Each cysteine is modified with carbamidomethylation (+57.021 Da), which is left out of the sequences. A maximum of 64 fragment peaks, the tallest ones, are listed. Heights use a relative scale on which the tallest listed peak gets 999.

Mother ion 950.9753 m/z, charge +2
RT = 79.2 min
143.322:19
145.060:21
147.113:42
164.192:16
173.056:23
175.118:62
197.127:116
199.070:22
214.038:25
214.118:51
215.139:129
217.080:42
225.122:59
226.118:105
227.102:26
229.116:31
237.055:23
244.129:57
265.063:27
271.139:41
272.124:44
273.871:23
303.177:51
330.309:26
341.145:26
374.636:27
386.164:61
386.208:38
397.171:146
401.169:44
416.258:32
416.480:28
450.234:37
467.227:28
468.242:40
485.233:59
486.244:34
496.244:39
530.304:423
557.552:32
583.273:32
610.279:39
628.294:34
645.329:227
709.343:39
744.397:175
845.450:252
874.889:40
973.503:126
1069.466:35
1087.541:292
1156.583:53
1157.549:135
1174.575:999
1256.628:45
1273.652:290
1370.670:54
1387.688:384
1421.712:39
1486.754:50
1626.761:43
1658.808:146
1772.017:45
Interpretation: EIN[Deamidated]GVNVSNQTVDNLQR
Confidence: 0.98
Calculated mass: 1899.9286 Da | Mass error: +3.9 ppm | Explained intensity: 79% | Bond coverage: 14 of 16 | Source protein: CASK (MEDL_45082, A0A8S3TFD3) | Order taken from the database: E1-I2, N3-G4
Explained peaks:
143.322:19 <unknown>
145.060:21 <internal N[Deamidated]G-CO>
147.113:42 <unknown>
164.192:16 <unknown>
173.056:23 <internal N[Deamidated]G>
175.118:62 <y1>
197.127:116 <unknown>
199.070:22 <unknown>
214.038:25 <unknown>
214.118:51 <internal VN>
215.139:129 <a2>
217.080:42 <unknown>
225.122:59 <b2-H2O>
226.118:105 <unknown>
227.102:26 <unknown>
229.116:31 <internal IN[Deamidated]>
237.055:23 <unknown>
244.129:57 <unknown>
265.063:27 <unknown>
271.139:41 <internal GVN>
272.124:44 <internal N[Deamidated]GV>
273.871:23 <unknown>
303.177:51 <y2>
330.309:26 <unknown>
341.145:26 <unknown>
374.636:27 <unknown>
386.164:61 <internal N[Deamidated]GVN>
386.208:38 <unknown>
397.171:146 <b4-H2O>
401.169:44 <unknown>
416.258:32 <y3>
416.480:28 <unknown>
450.234:37 <unknown>
467.227:28 <unknown>
468.242:40 <unknown>
485.233:59 <unknown>
486.244:34 <unknown>
496.244:39 <b5-H2O>
530.304:423 <y4>
557.552:32 <unknown>
583.273:32 <unknown>
610.279:39 <b6-H2O>
628.294:34 <b6>
645.329:227 <y5>
709.343:39 <b7-H2O>
744.397:175 <y6>
845.450:252 <y7>
874.889:40 <unknown>
973.503:126 <y8>
1069.466:35 <unknown>
1087.541:292 <y9>
1156.583:53 <y10-H2O>
1157.549:135 <b11>
1174.575:999 <y10>
1256.628:45 <b12>
1273.652:290 <y11>
1370.670:54 <y12-NH3>
1387.688:384 <y12>
1421.712:39 <unknown>
1486.754:50 <y13>
1626.761:43 <unknown>
1658.808:146 <y15>
1772.017:45 <unknown>

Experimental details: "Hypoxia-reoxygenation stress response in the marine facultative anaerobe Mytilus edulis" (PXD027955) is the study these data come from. Taxonomy: Mytilus edulis. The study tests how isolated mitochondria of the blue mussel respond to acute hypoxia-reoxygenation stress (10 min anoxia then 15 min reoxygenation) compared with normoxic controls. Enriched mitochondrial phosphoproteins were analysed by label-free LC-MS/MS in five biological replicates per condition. Proteins were proteolysed with trypsin. Which instrument? Q Exactive.